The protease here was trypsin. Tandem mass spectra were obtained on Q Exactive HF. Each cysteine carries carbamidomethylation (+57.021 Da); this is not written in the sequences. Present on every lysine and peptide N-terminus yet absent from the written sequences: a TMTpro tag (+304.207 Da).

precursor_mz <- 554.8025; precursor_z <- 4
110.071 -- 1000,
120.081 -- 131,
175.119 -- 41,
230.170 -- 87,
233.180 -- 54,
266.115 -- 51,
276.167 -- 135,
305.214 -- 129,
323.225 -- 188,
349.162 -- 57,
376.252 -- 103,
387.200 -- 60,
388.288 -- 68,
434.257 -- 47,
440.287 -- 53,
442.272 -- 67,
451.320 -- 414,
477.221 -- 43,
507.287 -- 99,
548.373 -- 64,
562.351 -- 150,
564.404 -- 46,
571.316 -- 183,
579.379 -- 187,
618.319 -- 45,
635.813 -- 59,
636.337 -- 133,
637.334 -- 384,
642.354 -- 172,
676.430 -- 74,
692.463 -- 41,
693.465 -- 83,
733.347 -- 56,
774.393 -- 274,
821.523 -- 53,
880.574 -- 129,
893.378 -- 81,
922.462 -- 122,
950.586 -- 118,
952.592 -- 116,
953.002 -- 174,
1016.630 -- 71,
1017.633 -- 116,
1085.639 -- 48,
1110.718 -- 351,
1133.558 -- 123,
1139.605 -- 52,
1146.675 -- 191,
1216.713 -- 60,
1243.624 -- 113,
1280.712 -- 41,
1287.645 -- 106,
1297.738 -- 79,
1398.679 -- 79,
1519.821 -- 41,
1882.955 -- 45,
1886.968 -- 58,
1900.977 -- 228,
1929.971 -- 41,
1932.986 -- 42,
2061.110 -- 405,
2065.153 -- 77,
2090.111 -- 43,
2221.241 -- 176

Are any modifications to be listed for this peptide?
No modification to report.

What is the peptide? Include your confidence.
* AMEHFPNHQQLQK (near certain)

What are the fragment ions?
451.320: y1, 579.379: y2, 692.463: y3, 1085.639: y6, 376.252: b1, 507.287: b2, 636.337: b3, 387.200: b4++, 562.351: y2-NH3, 618.319: b3-H2O, 349.162: int(PNH), 477.221: int(PNHQ), 110.071: Imm-H, 120.081: Imm-F, 305.214: whole tag

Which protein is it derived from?
Zyg-11 family member B, cell cycle regulator (Zyg11b, F1M8P2), residues 414 to 426 (not unique: other genes encoding it, 1).